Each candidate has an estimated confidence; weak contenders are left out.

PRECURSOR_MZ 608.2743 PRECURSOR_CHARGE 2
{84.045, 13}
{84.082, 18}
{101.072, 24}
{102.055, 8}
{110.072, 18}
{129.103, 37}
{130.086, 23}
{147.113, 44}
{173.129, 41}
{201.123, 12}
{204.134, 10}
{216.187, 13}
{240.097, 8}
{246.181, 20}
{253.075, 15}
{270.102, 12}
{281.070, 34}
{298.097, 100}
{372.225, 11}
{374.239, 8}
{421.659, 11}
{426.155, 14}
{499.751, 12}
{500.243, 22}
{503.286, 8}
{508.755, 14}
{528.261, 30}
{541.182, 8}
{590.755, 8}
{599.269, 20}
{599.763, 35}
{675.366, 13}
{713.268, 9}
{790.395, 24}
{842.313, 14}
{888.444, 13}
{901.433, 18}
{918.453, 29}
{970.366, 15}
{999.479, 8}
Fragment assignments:
147.113  y1+ +K
246.181  y2+ +V
374.239  y3+ +Q
503.286  y4+ +E
675.366  y6+ +TA
790.395  y7+ +D
918.453  y8+ +Q
528.261  y9++ +H
298.097  b2+ +C[Carbamidomethyl]H
426.155  b3+ +Q
541.182  b4+ +D
713.268  b6+ +TA
842.313  b7+ +E
421.659  b7++
970.366  b8+ +Q
129.103  y1-H2O+
130.086  y1-NH3+
901.433  y8-NH3+
270.102  a2+
599.269  p-H2O++
599.763  p-NH3++
84.045  immonium E-H2O
84.082  immonium K-NH3
101.072  immonium Q
102.055  immonium E
110.072  immonium H
Possible sequences:
1. C[Carbamidomethyl]HQDTAEQVK (confidence 99%)
Calculated mass: 1214.5350 Da
Precursor error: -0.8 ppm
Intensity explained: 72%
Bond coverage: 8 of 9
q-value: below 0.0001
Precursor neutral mass: 1214.534 Da
Stretches of unproven order: T5-A6

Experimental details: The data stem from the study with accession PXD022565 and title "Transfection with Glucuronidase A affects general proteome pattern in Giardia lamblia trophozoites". Origin (species): Giardia duodenalis assemblage B. Experimental condition: strain: WBC6; material: trophozoites; genotype: wild type (untransfected); medium: modified TYI-S-33. Digestion enzyme: trypsin. Acquisition details: instrument Q Exactive HF, fragmentation HCD.